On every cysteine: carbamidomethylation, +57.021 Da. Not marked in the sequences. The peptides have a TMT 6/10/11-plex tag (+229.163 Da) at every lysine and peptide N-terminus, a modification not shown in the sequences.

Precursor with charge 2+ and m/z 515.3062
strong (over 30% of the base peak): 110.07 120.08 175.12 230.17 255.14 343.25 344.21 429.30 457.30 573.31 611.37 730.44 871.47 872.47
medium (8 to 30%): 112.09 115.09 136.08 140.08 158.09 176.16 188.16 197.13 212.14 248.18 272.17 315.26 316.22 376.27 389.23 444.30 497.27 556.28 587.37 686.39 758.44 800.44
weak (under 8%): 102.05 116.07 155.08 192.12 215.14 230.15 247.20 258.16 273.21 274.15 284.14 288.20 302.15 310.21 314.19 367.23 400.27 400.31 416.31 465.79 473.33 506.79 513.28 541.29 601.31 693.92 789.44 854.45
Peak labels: 175.12 = y1 +R, 272.17 = y2 +P, 573.31 = y5 +PGF, 686.39 = y6 +I, 344.21 = b1 +N, 457.30 = b2 +I, 611.37 = b4 +PG, 758.44 = b5 +F, 158.09 = y1-NH3, 255.14 = y2-NH3, 556.28 = y5-NH3, 316.22 = a1, 429.30 = a2, 730.44 = a5, 506.79 = precursor-NH3^2, 155.08 = internal PG, 302.15 = internal PGF, 112.09 = immonium R-NH3, 120.08 = immonium F, 230.17 = intact tag
Putative peptide: NIPGFPR
Confidence in the match: 0.90
Explained intensity: 55%
Neutral mass: 1028.598 Da

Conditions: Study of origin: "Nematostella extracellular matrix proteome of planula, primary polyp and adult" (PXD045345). The specimen is from Nematostella vectensis. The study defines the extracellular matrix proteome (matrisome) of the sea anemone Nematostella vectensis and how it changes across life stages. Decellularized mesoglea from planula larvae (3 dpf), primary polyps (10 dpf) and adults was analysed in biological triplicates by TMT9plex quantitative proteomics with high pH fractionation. Experimental condition: material: decellularized mesoglea (extracellular matrix). Enzyme used for proteolysis: trypsin. Acquisition instrument: Q Exactive.